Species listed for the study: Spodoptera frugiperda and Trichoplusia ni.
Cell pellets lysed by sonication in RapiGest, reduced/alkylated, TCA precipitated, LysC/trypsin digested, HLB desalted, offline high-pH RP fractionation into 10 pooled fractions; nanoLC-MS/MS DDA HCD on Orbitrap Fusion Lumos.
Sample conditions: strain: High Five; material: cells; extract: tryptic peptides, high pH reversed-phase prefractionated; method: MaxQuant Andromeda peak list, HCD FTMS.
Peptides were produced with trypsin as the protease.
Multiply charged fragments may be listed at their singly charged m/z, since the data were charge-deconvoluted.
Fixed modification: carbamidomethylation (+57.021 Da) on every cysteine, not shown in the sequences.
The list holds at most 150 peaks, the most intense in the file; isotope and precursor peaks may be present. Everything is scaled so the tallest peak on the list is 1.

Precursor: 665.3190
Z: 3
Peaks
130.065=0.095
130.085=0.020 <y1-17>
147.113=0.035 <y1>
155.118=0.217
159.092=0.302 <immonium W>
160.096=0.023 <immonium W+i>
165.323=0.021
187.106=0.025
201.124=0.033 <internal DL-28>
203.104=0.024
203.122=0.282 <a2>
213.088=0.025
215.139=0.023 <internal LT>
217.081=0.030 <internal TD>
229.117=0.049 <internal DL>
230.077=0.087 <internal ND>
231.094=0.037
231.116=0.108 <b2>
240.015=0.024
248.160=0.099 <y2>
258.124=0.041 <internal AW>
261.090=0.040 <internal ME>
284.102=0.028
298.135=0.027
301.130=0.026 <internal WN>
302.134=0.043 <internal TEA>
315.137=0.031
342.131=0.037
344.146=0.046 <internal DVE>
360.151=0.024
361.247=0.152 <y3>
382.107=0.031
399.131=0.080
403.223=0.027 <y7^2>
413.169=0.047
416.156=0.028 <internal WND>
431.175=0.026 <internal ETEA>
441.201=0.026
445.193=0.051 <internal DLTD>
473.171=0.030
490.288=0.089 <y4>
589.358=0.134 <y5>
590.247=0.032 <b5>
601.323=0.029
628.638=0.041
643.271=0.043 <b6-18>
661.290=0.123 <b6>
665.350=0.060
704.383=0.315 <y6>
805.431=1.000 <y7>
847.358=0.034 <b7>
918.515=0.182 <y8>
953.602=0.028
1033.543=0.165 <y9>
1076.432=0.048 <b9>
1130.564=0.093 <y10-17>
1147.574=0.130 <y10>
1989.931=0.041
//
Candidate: VMETEAWNDLTDVELTK 99%
Mass error: +0.1 ppm; Matched intensity: 79%; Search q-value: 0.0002; Taxon: Trichoplusia ni; Neutral mass: 1992.935 Da; Order not shown by the fragments: V1-M2, E3-E5